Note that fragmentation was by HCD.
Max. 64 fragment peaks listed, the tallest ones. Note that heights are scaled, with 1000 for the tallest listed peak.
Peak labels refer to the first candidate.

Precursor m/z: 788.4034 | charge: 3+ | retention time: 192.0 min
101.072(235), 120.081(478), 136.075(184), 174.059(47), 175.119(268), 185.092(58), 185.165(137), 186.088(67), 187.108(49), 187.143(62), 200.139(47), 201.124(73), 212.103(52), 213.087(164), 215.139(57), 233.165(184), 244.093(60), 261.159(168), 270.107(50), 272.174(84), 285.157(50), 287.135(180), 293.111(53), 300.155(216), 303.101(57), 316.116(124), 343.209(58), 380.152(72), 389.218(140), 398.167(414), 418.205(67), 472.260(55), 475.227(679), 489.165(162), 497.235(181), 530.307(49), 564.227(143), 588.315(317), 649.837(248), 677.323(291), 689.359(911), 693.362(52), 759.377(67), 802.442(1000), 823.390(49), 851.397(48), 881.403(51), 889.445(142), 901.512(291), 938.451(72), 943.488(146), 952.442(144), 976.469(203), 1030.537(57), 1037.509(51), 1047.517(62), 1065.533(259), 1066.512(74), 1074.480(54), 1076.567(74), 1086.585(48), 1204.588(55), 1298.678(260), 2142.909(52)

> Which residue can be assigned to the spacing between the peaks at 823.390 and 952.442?
Observed 129.052, residue mass 129.043, matched to glutamate (E).

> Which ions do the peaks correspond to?
175.119 = y1 +R, 418.205 = y3 +NE, 475.227 = y4 +G, 588.315 = y5 +I, 689.359 = y6 +T, 802.442 = y7 +I, 901.512 = y8 +V, 1086.585 = y10 +GQ, 1298.678 = y12 +PD, 649.837 = y12^2, 823.390 = b7, 952.442 = b8 +E, 287.135 = y2-NH3, 1065.533 = y19-NH3^2, 1047.517 = b9-H2O, 185.092 = PD-CO internal, 186.088 = GQ internal, 187.108 = SV internal, 187.143 = IT-CO internal, 213.087 = PD internal, 215.139 = IT internal, 244.093 = NE internal, 270.107 = PDG internal, 285.157 = GQV internal, 293.111 = YE internal, 398.167 = PDGQ internal, 497.235 = PDGQV internal, 101.072 = imm(Q), 136.075 = imm(Y)

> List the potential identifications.
1. [+42.0106]-SSVEKSYELPDGQVITIGNER (0.90)

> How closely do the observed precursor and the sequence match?
A theoretical m/z of 788.3957 puts the error at +9.8 ppm.

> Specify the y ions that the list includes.
y1, y3, y4, y5, y6, y7, y8, y10 and y12.